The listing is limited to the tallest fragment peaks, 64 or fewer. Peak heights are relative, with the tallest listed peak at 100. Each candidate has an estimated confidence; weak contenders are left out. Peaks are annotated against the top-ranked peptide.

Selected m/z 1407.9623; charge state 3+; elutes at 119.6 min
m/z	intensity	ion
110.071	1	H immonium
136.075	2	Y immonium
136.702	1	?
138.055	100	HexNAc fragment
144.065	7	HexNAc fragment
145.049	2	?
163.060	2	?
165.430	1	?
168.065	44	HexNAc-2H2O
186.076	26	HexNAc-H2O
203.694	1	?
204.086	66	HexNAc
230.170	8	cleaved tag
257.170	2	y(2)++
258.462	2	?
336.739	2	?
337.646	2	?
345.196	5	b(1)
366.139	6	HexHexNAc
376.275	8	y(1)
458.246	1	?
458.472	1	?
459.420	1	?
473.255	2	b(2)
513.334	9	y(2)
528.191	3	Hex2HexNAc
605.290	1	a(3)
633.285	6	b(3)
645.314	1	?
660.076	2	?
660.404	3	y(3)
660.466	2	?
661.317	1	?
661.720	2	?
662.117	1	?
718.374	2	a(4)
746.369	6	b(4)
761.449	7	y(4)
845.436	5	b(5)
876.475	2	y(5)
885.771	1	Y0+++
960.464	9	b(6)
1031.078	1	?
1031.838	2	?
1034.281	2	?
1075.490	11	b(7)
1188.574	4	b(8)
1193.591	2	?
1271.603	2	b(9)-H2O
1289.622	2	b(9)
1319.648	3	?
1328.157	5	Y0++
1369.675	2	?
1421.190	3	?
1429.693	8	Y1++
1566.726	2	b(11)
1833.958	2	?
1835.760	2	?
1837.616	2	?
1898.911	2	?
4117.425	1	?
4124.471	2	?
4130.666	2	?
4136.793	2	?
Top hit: (tmt)-DQC(cam)IVDDITYNVNDTFHK(tmt), glycosylated (about 1566 Da of glycan, composition uncertain), taking the precursor as the M+1 isotope peak (confidence 90%)
Observed mass: 4220.865 Da

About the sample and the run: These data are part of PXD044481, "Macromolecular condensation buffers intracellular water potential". The sample was taken from Mus musculus. Experimental condition: material: primary lung fibroblasts; tmt channels: control, hypoosmotic, hyperosmotic, low temperature, high temperature (duplicates) mixed in one run. Protein digestion was performed with trypsin. Acquisition details: instrument Q Exactive, fragmentation HCD.